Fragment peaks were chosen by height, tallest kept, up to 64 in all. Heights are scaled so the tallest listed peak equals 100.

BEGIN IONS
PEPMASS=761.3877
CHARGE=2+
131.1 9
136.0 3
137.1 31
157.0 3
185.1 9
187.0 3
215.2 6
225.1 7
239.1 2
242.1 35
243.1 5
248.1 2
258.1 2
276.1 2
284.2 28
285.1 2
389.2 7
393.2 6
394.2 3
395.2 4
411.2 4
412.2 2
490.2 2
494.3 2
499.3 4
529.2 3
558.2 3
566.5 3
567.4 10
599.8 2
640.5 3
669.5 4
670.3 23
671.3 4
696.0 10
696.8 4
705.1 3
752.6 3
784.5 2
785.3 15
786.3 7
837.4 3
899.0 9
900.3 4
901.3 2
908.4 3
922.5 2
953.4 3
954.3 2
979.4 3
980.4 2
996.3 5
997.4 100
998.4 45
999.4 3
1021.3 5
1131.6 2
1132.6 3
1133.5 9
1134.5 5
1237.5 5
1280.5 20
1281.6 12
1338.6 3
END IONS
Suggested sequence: IQFK(+8)PDDGTTPER(+10), probability 99%
Mods: a heavy SILAC label on K4 and a heavy SILAC label on R13; Molecular formula: C53[13C]12H102N12[15N]6O23; Mass error: +1.2 ppm; Share of listed intensity explained: 63%; Cleavages seen: 8 of 12; Protein match: Far upstream element-binding protein 1 (FUBP1, Q96AE4); Position in protein: 309-321
Ion assignments:
185.1  y1+
225.1  b2-NH3+
242.1  b2+
389.2  b3+
411.2  y3+
494.3  y4-H2O+
499.3  y9++
567.4  y10++
670.3  y6+
671.3  y6+ 13C
696.0  y12-H2O++
785.3  y7+
786.3  y7+ 13C
900.3  y8+
901.3  y8+ 13C
979.4  y9-H2O+
997.4  y9+
998.4  y9+ 13C
1133.5  y10+
1134.5  y10+ 13C
1280.5  y11+
1281.6  y11+ 13C

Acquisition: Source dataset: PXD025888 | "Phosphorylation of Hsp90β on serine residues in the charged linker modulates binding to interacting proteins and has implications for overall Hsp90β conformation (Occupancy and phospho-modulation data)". Origin (species): Homo sapiens. Spectra were acquired on Orbitrap Fusion. The fragment scans are low resolution (about ±0.5 m/z).